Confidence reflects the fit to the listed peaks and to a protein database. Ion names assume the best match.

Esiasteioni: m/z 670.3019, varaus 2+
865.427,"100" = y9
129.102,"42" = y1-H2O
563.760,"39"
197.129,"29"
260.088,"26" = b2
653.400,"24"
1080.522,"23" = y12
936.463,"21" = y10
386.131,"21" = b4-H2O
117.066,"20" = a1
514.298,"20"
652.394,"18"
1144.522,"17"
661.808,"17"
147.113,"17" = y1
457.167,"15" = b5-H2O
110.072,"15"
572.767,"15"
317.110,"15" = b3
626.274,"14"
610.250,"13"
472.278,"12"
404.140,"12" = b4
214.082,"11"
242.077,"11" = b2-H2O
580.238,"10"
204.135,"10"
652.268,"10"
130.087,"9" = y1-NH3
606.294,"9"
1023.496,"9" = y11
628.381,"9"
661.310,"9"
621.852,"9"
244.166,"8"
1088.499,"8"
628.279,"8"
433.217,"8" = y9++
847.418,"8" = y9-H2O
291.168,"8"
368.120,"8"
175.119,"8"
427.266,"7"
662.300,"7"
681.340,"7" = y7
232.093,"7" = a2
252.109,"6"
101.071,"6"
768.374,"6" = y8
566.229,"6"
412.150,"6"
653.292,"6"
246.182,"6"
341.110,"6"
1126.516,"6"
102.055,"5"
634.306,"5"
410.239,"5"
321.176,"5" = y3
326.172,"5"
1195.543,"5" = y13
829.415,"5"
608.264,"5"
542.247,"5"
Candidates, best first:
- (cam)-SDGSAPSTSTASSK (prob. 75%)
- SD(cam)GSAPSTSTASSK (prob. 10%)
From protein: RNA-binding protein 15 (RBM15, Q96T37)
Position in protein: 749-762
Observed mass: 1338.589 Da

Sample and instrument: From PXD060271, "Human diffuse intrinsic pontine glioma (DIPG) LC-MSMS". Sampled organism(s): Homo sapiens. The digest was prepared with trypsin. Fragment spectra were generated by HCD and measured on Q Exactive HF.